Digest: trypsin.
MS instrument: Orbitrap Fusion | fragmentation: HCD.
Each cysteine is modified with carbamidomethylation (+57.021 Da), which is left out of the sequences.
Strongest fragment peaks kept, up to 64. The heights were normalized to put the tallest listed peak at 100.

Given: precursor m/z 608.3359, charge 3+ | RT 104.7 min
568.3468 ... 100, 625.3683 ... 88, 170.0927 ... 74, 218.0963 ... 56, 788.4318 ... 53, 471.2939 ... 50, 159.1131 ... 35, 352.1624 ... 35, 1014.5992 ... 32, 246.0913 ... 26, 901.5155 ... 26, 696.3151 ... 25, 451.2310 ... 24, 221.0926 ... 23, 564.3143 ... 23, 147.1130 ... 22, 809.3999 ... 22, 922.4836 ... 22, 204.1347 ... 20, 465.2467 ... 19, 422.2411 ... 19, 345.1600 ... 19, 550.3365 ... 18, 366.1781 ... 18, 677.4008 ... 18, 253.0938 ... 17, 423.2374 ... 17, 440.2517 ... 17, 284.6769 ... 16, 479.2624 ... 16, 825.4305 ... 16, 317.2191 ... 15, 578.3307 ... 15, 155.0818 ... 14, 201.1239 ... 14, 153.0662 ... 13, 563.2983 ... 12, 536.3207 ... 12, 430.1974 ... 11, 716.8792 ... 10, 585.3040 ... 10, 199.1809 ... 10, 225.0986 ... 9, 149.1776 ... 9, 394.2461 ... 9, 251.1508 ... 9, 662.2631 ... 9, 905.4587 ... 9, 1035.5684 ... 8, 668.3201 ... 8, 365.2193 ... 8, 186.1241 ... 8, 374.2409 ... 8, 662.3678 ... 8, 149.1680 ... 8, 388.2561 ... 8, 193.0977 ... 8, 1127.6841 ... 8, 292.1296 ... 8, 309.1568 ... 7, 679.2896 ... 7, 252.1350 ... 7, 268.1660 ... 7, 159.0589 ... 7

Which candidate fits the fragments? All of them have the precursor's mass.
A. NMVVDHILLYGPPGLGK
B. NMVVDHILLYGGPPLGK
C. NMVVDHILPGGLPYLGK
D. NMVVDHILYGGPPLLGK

Choose A, NMVVDHILLYGPPGLGK. b and y ions matched: 19 for A, 17 for B, 12 for C and 12 for D.

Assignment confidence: confident, 99%
Identified fragments: y1 at 147.11 | y2 at 204.13 | y3 at 317.22 | y3 2+ at 159.11 | y4 at 374.24 | y5 at 471.29 | y6 at 568.35 | y6 2+ at 284.68 | y7 at 625.37 | y8 at 788.43 | y9 at 901.52 | y10 at 1014.60 | y11 at 1127.68 | b2 at 246.09 | b3 at 345.16 | b6 at 696.32 | b7 at 809.40 | b8 at 922.48 | b9 at 1035.57 | y2-H2O at 186.12 | b6-NH3 at 679.29 | b8-NH3 at 905.46 | a2 at 218.10 | a6 at 668.32 | int(GP) at 155.08 | int(YG-CO) at 193.10 | int(YG) at 221.09 | int(DH-CO) at 225.10 | int(HI) at 251.15 | int(GPP) at 252.14 | int(DH) at 253.09 | int(PGL) at 268.17 | int(GPPG) at 309.16 | int(VDH) at 352.16 | int(PPGL) at 365.22 | int(DHI) at 366.18 | int(PPGLG) at 422.24 | int(VVDH) at 451.23 | int(VDHI) at 465.25 | int(DHIL) at 479.26